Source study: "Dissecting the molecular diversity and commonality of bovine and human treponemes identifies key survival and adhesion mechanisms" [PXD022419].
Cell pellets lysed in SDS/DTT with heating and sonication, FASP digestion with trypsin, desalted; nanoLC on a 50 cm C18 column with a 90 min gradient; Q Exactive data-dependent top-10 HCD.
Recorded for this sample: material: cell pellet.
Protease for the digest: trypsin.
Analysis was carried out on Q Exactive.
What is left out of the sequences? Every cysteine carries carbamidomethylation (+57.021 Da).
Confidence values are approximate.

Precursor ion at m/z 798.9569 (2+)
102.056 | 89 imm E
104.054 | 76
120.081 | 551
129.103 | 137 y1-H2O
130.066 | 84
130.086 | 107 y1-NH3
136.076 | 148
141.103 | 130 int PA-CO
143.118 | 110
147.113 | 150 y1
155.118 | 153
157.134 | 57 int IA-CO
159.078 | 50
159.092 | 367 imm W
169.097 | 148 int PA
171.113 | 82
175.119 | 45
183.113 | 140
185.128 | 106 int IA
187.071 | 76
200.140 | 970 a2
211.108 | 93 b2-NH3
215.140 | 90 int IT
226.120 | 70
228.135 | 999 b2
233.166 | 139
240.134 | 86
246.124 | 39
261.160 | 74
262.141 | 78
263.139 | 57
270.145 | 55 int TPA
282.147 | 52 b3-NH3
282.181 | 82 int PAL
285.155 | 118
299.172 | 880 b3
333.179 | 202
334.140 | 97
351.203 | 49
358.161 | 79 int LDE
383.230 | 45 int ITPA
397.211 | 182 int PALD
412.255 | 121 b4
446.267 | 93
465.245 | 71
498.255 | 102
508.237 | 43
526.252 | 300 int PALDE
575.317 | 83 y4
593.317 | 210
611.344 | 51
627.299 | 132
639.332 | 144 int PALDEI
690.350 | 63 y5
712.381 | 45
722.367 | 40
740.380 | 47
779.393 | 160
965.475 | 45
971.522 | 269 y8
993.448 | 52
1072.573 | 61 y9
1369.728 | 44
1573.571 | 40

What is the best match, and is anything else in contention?
NIALITPALDEIWK
Estimated confidence: 99%
Competing matches: none in contention

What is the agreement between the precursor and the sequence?
theoretical_mz=798.9534; error=+4.4 ppm.

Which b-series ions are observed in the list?
b2, b3 and b4.

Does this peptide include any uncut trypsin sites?
No site was missed.

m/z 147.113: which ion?
The peak at m/z 147.113 is assigned to y1, which represents the last residue (K), charge 1+.